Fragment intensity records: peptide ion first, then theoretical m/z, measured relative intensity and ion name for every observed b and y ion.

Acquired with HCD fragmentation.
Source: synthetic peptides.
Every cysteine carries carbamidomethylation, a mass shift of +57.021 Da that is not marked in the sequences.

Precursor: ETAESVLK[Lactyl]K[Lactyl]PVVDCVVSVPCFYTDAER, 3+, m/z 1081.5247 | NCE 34
175.119=999 "y1"
231.098=129 "b2"
302.135=131 "b3"
304.162=233 "y2"
375.199=963 "y3"
431.177=465 "b4"
490.226=205 "y4"
591.273=132 "y5"
754.337=297 "y6"
901.405=386 "y7"
930.478=281 "b8"
1130.594=404 "b9"

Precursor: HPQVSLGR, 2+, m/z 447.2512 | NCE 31
175.119=343 "y1"
232.140=27 "y2"
235.119=532 "b2"
330.195=21 "y6 2+"
345.224=31 "y3"
360.195=23 "b7 2+"
363.178=72 "b3"
378.722=911 "y7 2+"
432.257=236 "y4"
531.325=442 "y5"
549.278=12 "b5"
659.383=461 "y6"
662.362=15 "b6"
719.383=16 "b7"
756.436=999 "y7"

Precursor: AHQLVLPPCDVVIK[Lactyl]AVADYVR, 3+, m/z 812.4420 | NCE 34
175.119=286 "y1"
209.103=115 "b2"
274.187=75 "y2"
312.161=17 "y5 2+"
337.162=225 "b3"
380.229=48 "b7 2+"
437.251=396 "y3"
450.246=269 "b4"
497.272=52 "y8 2+"
549.314=526 "b5"
552.278=222 "y4"
553.814=21 "y9 2+"
623.315=430 "y5"
662.398=999 "b6"
722.383=470 "y6"
759.451=76 "b7"
793.420=887 "y7"
993.536=672 "y8"
1106.620=670 "y9"
1205.689=348 "y10"
1304.757=48 "y11"
1419.784=45 "y12"

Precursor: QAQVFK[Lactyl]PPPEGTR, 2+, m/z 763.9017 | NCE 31
175.119=418 "y1"
200.103=189 "b2"
328.162=205 "b3"
328.672=25 "y6 2+"
333.188=233 "y3"
377.198=26 "y7 2+"
427.230=104 "b4"
753.389=999 "y7"
774.414=55 "b6"
871.467=44 "b7"
953.505=164 "y8"
1100.573=176 "y9"
1199.642=73 "y10"
1327.700=34 "y11"

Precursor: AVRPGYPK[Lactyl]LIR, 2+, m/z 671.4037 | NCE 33
171.113=114 "b2"
175.119=417 "y1"
288.203=28 "y2"
327.214=387 "b3"
349.732=19 "y5 2+"
401.287=17 "y3"
431.263=18 "y6 2+"
471.264=97 "b8 2+"
508.300=141 "y8 2+"
527.806=45 "b9 2+"
586.351=61 "y9 2+"
635.885=13 "y10 2+"
644.352=116 "b6"
698.456=135 "y5"
741.404=11 "b7"
861.519=27 "y6"
918.541=73 "y7"
941.520=136 "b8"
1015.594=999 "y8"
1054.604=181 "b9"
1167.688=150 "b10"